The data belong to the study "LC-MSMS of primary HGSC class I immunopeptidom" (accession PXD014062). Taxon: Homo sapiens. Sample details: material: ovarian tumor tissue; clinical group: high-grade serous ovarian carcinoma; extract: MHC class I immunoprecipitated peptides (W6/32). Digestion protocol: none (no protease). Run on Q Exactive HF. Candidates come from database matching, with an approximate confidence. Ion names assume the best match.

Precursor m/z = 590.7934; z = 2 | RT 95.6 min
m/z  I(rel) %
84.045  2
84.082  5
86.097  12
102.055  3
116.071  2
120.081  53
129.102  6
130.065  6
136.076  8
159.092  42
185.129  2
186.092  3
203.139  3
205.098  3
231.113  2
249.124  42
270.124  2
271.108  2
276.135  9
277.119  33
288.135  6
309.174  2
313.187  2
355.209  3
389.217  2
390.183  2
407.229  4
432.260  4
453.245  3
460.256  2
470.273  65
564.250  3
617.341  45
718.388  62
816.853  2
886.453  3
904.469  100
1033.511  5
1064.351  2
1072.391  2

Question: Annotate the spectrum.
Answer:
116.07	y1 +P
470.27	y4 +PTR
617.34	y5 +F
309.17	y5^2
718.39	y6 +T
904.47	y7 +W
1033.51	y8 +E
277.12	b2 +FE
564.25	b4 +WT
355.21	y3-H2O
453.25	y4-NH3
886.45	y7-H2O
249.12	a2
270.12	internal WT-H2O
288.14	internal WT
84.05	Imm-E-H2O
102.06	Imm-E
120.08	Imm-F
159.09	Imm-W

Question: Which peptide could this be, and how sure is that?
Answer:
1) FEWTFPTRP (99%)